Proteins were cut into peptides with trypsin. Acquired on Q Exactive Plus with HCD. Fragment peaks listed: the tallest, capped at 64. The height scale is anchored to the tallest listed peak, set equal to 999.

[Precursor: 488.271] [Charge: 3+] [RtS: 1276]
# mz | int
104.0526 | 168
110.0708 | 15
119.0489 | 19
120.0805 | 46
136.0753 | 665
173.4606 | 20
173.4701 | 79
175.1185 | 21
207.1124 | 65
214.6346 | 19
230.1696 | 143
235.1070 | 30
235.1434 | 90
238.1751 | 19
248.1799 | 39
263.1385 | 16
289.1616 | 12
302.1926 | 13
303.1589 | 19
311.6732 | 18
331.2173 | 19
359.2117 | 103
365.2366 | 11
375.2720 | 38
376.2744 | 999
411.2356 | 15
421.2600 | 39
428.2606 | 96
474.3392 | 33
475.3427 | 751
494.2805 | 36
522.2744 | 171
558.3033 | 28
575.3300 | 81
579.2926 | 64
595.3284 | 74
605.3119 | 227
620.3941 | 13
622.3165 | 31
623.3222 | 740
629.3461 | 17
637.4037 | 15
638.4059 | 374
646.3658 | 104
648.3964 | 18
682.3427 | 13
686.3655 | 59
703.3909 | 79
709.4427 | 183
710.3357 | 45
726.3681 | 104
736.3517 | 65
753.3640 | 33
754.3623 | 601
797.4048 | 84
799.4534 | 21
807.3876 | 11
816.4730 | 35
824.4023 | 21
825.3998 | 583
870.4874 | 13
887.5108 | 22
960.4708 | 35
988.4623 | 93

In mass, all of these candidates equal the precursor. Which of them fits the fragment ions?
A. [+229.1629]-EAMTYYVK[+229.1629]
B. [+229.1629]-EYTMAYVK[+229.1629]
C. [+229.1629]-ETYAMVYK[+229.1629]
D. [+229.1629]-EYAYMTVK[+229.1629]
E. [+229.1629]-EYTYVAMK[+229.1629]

The answer is [+229.1629]-EYTMAYVK[+229.1629], option B. Ion types: b and y; matched: 7 for A, 11 for B, 5 for C, 7 for D and 4 for E.

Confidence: 99%
Matched peaks: 104.0526 [M immonium], 136.0753 [Y immonium], 207.1124 [internal AY-CO], 230.1696 [tag ion], 235.1070 [internal AY], 235.1434 [internal YV-CO], 238.1751 [y2(2+)], 263.1385 [internal YV], 331.2173 [a1], 359.2117 [b1], 376.2744 [y1], 475.3427 [y2], 494.2805 [a2], 522.2744 [b2], 595.3284 [a3], 605.3119 [b3-H2O], 620.3941 [y3-H2O], 623.3222 [b3], 638.4059 [y3], 709.4427 [y4], 726.3681 [a4], 736.3517 [b4-H2O], 754.3623 [b4], 797.4048 [a5], 807.3876 [b5-H2O], 825.3998 [b5], 960.4708 [a6], 988.4623 [b6]